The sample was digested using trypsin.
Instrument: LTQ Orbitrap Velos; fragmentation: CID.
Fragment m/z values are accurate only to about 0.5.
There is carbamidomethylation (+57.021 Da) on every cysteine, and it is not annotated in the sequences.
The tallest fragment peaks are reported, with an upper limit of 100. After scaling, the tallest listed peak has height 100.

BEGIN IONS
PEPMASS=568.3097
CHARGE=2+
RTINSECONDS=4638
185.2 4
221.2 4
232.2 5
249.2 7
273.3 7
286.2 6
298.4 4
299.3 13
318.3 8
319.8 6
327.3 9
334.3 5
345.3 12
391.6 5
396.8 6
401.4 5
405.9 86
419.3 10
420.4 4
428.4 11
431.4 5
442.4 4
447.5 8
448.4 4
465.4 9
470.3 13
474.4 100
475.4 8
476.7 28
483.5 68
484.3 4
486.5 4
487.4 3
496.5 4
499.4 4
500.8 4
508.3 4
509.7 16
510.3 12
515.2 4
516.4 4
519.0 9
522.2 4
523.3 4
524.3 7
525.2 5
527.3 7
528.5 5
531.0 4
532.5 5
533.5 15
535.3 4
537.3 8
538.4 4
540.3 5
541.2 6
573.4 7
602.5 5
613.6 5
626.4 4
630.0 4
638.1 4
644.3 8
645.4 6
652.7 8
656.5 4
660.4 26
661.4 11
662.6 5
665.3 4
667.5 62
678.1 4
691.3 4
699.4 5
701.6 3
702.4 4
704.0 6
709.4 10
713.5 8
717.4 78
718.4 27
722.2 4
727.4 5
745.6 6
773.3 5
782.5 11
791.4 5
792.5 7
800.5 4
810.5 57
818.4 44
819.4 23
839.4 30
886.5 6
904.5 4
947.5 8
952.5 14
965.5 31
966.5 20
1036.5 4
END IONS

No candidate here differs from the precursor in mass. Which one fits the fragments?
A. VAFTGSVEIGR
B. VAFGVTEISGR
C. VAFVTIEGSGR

Option: A; peptide: VAFTGSVEIGR.

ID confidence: near certain, 99%
Labelled peaks: 232.2: y2; 345.3: y3; 474.4: y4; 573.4: y5; 660.4: y6; 717.4: y7; 818.4: y8; 965.5: y9; 483.5: y9(2+); 519.0: y10(2+); 318.3: b3; 419.3: b4; 791.4: b8; 904.5: b9; 327.3: y3-H2O; 800.5: y8-H2O; 947.5: y9-H2O; 401.4: b4-H2O; 644.3: b7-H2O; 886.5: b9-H2O; 475.4: y4+i; 661.4: y6+i; 718.4: y7+i; 819.4: y8+i; 966.5: y9+i